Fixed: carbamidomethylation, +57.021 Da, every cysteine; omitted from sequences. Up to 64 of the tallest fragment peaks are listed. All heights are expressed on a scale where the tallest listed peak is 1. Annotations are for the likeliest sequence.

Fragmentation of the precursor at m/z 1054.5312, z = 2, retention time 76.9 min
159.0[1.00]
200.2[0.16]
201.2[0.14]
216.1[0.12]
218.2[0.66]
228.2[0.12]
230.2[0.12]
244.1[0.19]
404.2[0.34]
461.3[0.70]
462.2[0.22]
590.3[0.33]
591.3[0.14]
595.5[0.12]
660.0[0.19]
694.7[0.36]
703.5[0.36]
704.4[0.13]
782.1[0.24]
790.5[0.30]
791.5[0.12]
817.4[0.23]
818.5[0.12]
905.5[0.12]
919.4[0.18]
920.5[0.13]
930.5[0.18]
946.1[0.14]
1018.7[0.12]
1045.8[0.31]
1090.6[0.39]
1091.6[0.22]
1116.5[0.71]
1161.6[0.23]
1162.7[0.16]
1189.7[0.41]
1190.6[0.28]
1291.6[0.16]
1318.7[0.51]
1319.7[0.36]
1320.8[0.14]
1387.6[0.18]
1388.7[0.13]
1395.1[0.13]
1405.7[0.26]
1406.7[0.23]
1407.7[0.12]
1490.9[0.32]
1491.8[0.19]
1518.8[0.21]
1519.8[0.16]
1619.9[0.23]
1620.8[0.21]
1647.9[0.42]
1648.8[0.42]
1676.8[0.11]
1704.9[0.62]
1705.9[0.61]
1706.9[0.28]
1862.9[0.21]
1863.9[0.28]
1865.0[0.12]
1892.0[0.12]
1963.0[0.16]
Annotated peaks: 218.2 = y2; 404.2 = y3; 461.3 = y4; 590.3 = y5; 703.5 = y6; 790.5 = y7; 919.4 = y8; 1018.7 = y9; 1291.6 = y11; 1406.7 = y12; 782.1 = y13++; 817.4 = b7; 1090.6 = b9; 1189.7 = b10; 595.5 = b10++; 1318.7 = b11; 660.0 = b11++; 1405.7 = b12; 1518.8 = b13; 1647.9 = b14; 1704.9 = b15; 946.1 = b16++; 200.2 = y2-H2O; 1387.6 = b12-H2O; 1161.6 = a10; 1619.9 = a14; 1676.8 = a15; 1862.9 = a16; 1045.8 = precursor-H2O++; 159.0 = immonium W; 462.2 = y4 isotope; 591.3 = y5 isotope; 704.4 = y6 isotope; 791.5 = y7 isotope; 818.5 = b7 isotope; 920.5 = y8 isotope; 1091.6 = b9 isotope; 1190.6 = b10 isotope; 1319.7 = b11 isotope; 1407.7 = y12 isotope; 1519.8 = b13 isotope; 1648.8 = b14 isotope; 1705.9 = b15 isotope
Sequence: LGLFDRDSWVESLEGWAK
Assignment confidence: 99%
Could also be: none in contention
Mods: none; Molecular formula: C97H142N24O29; Calculated monoisotopic mass: 2107.0375 Da; Mass error: +4.9 ppm; Cleavages seen: 11 of 17; From protein: Acetyl-CoA carboxylase, putative (Tb08.10K10.720, Q57YR7); Organism: Trypanosoma brucei; Precursor neutral mass: 2107.048 Da; Order not fixed by the main ion series: L1-D5, S8-W9, A17-K18

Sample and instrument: Organism(s): Trypanosoma brucei. Experimental condition: strain: procyclic form 29-13; material: mitochondrial extract; extract: streptavidin pulldown of biotinylated proteins; genotype: RESC8-TurboID, RESC14 RNAi. enzyme=trypsin. Which instrument and fragmentation? Orbitrap Fusion Lumos and HCD. The fragment scans are low resolution (about ±0.5 m/z).